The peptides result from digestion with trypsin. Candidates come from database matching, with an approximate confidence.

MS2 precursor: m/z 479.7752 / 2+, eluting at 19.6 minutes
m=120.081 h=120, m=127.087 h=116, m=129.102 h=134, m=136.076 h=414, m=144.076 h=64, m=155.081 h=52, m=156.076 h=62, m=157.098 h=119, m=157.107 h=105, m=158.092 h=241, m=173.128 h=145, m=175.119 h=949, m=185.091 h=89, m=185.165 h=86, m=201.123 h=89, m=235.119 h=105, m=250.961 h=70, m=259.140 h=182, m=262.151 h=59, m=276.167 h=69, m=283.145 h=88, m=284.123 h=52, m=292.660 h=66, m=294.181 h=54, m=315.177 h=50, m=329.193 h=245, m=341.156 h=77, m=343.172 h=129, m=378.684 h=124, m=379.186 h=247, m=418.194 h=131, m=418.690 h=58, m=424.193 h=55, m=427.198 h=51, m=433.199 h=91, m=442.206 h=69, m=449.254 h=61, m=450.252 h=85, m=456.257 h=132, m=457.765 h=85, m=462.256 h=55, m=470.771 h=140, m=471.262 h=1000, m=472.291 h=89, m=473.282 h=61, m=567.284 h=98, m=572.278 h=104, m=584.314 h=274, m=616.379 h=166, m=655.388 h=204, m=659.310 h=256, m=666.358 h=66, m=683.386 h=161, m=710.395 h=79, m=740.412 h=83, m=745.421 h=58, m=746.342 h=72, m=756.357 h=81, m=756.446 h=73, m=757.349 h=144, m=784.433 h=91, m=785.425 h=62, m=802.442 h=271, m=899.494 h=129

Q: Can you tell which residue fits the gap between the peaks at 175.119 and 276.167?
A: Difference 101.048, in line with threonine (T) (residue mass 101.048).

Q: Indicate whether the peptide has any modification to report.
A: No, none.

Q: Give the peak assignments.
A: 175.119 is y1 +R, 276.167 is y2 +T, 616.379 is y5 +LQV, 745.421 is y6 +E, 802.442 is y7 +G, 343.172 is b3 +RGE, 456.257 is b4 +L, 584.314 is b5 +Q, 292.660 is b5^2, 683.386 is b6 +V, 784.433 is b7 +T, 157.107 is y1-18, 158.092 is y1-17, 259.140 is y2-17, 567.284 is b5-17, 666.358 is b6-17, 315.177 is a3, 655.388 is a6, 470.771 is prec-18^2, 471.262 is prec-17^2, 173.128 is internal VT-28, 201.123 is internal VT

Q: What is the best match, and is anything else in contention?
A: RGELQVTR
Confidence in the match: secure, 99%

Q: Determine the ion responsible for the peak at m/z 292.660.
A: Peak m/z 292.660 -> b5^2: the first 5 residues (RGELQ), charge 2+.